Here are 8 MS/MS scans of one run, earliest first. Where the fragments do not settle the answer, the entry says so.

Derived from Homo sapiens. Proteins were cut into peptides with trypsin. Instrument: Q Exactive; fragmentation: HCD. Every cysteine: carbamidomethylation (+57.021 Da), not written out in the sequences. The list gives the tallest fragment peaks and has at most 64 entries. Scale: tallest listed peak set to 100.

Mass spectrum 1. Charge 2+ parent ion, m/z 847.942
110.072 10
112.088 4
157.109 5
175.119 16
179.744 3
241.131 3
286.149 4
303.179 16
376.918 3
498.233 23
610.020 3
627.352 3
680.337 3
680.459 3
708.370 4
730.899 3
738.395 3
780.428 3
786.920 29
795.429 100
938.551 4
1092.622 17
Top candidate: unidentified

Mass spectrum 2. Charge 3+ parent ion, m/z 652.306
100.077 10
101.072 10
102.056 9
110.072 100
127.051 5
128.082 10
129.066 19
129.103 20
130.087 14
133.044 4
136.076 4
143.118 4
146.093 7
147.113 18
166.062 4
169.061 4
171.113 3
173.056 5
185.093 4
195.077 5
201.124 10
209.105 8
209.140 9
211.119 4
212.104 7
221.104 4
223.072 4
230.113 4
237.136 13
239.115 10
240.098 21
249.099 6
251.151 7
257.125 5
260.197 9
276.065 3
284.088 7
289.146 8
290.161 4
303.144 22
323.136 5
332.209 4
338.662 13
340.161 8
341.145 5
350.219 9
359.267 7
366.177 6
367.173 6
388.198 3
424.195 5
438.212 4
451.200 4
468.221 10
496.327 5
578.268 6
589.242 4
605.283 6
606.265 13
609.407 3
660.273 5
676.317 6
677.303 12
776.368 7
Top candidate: none found

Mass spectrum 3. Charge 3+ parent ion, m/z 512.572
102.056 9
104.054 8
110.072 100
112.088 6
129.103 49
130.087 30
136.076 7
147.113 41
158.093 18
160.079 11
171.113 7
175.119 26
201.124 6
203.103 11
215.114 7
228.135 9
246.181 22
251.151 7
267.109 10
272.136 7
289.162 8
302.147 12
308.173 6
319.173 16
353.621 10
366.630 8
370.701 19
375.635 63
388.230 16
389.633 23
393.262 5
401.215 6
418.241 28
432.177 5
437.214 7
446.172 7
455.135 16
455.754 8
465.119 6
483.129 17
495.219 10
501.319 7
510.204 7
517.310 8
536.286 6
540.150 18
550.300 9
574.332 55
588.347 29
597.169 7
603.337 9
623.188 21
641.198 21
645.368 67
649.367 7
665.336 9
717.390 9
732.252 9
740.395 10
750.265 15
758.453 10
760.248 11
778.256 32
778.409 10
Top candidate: no reliable match
Some peaks fit a peptide that may have been co-isolated: IGLHEVEVK/2 at m/z 512.30, with y1 147.113, b2 171.113, y2 246.181, b5 550.300, y5 603.337, b6 649.367, y6 740.395, b7 778.409

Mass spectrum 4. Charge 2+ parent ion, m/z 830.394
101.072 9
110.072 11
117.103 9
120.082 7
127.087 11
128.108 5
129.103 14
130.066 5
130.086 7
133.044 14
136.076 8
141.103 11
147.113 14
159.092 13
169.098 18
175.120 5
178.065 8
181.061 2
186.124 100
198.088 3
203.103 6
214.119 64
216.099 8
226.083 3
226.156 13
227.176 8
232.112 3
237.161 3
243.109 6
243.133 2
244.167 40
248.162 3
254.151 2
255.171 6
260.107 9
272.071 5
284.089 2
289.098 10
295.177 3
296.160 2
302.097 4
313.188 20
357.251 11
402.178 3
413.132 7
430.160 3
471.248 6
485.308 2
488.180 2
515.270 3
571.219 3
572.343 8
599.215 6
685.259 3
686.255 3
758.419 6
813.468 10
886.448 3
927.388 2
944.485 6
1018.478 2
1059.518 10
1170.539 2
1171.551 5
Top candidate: not identified

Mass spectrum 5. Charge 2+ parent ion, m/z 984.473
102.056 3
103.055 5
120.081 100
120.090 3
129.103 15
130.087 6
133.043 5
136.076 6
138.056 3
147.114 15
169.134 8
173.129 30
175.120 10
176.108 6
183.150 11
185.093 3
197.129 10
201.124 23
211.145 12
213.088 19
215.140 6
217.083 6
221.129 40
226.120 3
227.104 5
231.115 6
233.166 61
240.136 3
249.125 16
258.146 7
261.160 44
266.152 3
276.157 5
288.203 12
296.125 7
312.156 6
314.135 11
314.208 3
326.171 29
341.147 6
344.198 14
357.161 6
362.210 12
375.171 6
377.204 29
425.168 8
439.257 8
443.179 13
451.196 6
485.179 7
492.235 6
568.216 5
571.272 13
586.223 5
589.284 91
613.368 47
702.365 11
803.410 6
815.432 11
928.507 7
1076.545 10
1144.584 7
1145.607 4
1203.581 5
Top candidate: no reliable match

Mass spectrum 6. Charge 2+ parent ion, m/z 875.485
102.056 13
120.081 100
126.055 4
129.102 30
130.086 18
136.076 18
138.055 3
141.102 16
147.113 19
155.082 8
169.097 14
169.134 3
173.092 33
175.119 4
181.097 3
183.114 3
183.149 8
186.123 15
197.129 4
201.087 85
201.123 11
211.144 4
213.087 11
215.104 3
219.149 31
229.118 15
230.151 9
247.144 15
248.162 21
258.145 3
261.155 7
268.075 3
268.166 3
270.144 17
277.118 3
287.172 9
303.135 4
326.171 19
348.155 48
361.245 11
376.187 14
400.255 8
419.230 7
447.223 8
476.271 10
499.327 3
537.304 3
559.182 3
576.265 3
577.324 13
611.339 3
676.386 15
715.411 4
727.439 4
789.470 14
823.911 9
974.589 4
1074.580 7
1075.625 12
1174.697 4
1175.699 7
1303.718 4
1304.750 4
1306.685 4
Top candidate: unassigned

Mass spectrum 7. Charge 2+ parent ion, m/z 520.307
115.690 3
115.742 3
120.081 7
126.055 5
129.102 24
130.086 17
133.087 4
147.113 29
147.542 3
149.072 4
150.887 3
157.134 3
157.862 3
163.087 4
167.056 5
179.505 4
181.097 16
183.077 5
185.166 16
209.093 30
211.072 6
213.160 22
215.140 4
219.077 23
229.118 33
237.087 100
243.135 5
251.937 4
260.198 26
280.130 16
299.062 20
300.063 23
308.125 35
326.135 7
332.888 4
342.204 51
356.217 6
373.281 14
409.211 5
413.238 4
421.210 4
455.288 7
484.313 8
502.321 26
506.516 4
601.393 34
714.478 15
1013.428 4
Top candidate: no confident match

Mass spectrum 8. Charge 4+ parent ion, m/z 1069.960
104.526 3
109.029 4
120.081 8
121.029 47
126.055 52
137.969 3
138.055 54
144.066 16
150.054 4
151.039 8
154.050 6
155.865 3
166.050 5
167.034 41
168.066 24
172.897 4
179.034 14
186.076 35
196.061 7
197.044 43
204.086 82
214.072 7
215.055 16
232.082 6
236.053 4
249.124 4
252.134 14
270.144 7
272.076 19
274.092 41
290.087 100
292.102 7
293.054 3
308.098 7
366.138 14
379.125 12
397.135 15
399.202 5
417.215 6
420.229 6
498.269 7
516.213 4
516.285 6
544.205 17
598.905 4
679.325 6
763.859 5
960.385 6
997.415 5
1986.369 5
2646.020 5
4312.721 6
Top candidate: no peptide assigned